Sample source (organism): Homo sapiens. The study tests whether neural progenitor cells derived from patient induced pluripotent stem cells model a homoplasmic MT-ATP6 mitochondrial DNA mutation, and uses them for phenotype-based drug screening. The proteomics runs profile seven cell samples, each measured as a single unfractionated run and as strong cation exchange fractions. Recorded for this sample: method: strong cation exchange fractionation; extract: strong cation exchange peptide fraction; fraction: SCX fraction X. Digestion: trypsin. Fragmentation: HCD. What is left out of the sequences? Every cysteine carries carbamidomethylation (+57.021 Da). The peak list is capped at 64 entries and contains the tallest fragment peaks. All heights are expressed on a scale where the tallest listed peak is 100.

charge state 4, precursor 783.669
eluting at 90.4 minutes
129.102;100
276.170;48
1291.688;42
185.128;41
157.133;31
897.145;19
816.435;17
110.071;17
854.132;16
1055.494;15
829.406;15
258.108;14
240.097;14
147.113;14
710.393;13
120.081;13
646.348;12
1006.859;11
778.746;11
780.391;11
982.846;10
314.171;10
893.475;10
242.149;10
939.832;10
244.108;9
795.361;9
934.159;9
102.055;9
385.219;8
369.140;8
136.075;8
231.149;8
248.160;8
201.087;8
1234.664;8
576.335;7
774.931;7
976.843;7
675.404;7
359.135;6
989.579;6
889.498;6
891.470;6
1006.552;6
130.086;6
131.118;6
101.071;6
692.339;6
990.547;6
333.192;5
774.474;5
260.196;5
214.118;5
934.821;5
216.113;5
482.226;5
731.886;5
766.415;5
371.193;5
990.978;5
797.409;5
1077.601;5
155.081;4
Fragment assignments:
101.071  imm. Q
102.055  imm. E
110.071  imm. H
129.102  y1-18
130.086  y1-17
147.113  y1
157.133  a2
185.128  b2
248.160  y2
314.171  b3
371.193  int(QEL)
385.219  y3
778.746  y20(3+)
816.435  y21(3+)
854.132  y22(3+)
897.145  y23(3+)
939.832  y24(3+)
982.846  y25(3+)
Best hit: LAEQELLDSNERVQLLHTQNTSLIHTK as its M+1 isotope
Confidence in the match: 90%
Could also be: none close
Elemental formula: C134H224N40O46
Intensity explained: 44%
Bond coverage: 9 of 26
From protein: Myosin-3 (MYH3, P11055)
Precursor neutral mass: 3130.647 Da (M+1 peak)